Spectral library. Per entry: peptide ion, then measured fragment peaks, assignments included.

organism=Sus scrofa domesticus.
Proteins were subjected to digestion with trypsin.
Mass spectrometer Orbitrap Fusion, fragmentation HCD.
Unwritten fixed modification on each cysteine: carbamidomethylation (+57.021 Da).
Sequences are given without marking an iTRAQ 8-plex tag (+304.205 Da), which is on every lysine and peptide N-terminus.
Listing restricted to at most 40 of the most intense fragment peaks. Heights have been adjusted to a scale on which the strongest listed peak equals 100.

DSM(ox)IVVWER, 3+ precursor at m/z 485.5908
589.310 <100> y4
175.119 <94> y1
489.257 <89> b2-H2O
420.235 <85> b1
654.303 <79> b3
507.267 <77> b2
153.107 <70>
688.378 <66> y5
490.241 <59> y3
159.092 <45> imm. W
182.615 <43>
338.201 <30>
110.072 <29>
473.214 <24> y3-NH3
801.461 <24> y6
636.292 <23> b3-H2O
451.315 <21>
305.208 <21>
201.180 <20>
572.289 <20> y4-NH3
203.184 <19>
329.195 <17>
456.187 <17>
286.155 <17> y2-H2O
767.385 <17> b4
143.102 <17>
219.190 <17>
127.087 <17>
136.076 <16>
287.133 <16> y2-NH3
141.093 <16>
130.065 <15>
147.110 <15>
304.162 <15> y2
269.125 <15>
158.093 <15> y1-NH3
286.650 <14> y4-NH3++
221.195 <13>
479.272 <13> a2
155.082 <12>
Certainty: 99%

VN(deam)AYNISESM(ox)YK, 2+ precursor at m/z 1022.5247
451.313 <100> y1
519.303 <70> b2
203.184 <66>
404.275 <66> b1
221.194 <45>
201.180 <41>
305.207 <40>
147.110 <38>
141.093 <35>
205.191 <34>
665.447 <30>
402.162 <30>
139.087 <26>
143.101 <26>
867.439 <25> b5
990.533 <24>
219.192 <24>
590.342 <23> b3
922.592 <22>
614.378 <22> y2
475.316 <21>
159.105 <20>
223.201 <20>
149.117 <20>
173.461 <20>
564.395 <20>
145.099 <18>
362.229 <17>
157.097 <16>
588.374 <16>
507.267 <15>
621.358 <14>
620.356 <13>
230.078 <13>
734.434 <13>
173.092 <12>
145.110 <12>
376.283 <12> a1
770.450 <12>
980.534 <12> b6
Certainty: 99%

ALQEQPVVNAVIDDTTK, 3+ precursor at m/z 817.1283
874.490 <100> b5
451.314 <68> y1
348.196 <61>
376.244 <47> b1
203.184 <42>
169.134 <38>
201.180 <36>
617.389 <35> b3
489.330 <34> b2
219.191 <32>
305.208 <32>
746.433 <31> b4
221.195 <31>
143.101 <28>
244.166 <28>
677.884 <25>
147.110 <24>
205.191 <24>
490.323 <24>
404.280 <23>
141.093 <22>
197.129 <22>
110.072 <21>
1070.608 <21> b7
996.545 <21> y6
883.462 <21> y5
552.363 <21> y2
223.201 <19>
136.076 <19>
251.143 <17>
486.276 <17>
878.402 <17>
285.156 <16> internal VNA
139.087 <16>
481.279 <16>
653.411 <16> y3
159.091 <15>
437.749 <15>
768.434 <15> y4
188.111 <14>
Certainty: 99%